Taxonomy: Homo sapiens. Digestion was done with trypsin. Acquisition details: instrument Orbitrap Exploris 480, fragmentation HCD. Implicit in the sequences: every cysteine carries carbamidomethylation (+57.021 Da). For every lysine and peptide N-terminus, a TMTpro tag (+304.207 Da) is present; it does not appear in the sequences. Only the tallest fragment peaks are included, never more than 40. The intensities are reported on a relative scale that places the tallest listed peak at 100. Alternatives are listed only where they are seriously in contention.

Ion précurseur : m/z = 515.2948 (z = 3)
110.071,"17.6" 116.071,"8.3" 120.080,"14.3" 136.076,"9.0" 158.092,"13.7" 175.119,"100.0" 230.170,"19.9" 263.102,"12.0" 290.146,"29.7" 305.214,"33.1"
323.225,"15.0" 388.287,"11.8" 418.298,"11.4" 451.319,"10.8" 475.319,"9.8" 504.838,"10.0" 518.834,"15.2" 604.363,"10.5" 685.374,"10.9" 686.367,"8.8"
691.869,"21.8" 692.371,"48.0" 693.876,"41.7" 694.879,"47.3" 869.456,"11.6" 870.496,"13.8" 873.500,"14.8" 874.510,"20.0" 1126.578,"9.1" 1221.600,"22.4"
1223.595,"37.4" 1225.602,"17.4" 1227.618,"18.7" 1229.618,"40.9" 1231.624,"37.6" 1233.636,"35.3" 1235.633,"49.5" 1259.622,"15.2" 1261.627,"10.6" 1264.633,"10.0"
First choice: IGEKW(diox)DR
Chance of being right: 90%
Competing matches: none found
PTMs: dioxidation on W5
Chemical formula: C56[13C]14H112N14[15N]4O20
Monoisotopic mass: 1542.8651 Da
Mass error: -1.7 ppm
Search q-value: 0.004
Order taken from the database: none
Labelled peaks:
110.071,"17.6" [?] 116.071,"8.3" [?] 120.080,"14.3" [?] 136.076,"9.0" [?] 158.092,"13.7" [y_1-NH3] 175.119,"100.0" [y_1] 230.170,"19.9" [?] 263.102,"12.0" [?] 290.146,"29.7" [y_2] 305.214,"33.1" [cleaved tag]
323.225,"15.0" [?] 388.287,"11.8" [?] 418.298,"11.4" [b_1] 451.319,"10.8" [?] 475.319,"9.8" [b_2] 504.838,"10.0" [?] 518.834,"15.2" [b_4^2+] 604.363,"10.5" [b_3] 685.374,"10.9" [?] 686.367,"8.8" [?]
691.869,"21.8" [?] 692.371,"48.0" [?] 693.876,"41.7" [?] 694.879,"47.3" [?] 869.456,"11.6" [?] 870.496,"13.8" [?] 873.500,"14.8" [?] 874.510,"20.0" [?] 1126.578,"9.1" [y_6] 1221.600,"22.4" [?]
1223.595,"37.4" [?] 1225.602,"17.4" [?] 1227.618,"18.7" [?] 1229.618,"40.9" [?] 1231.624,"37.6" [?] 1233.636,"35.3" [?] 1235.633,"49.5" [?] 1259.622,"15.2" [?] 1261.627,"10.6" [?] 1264.633,"10.0" [?]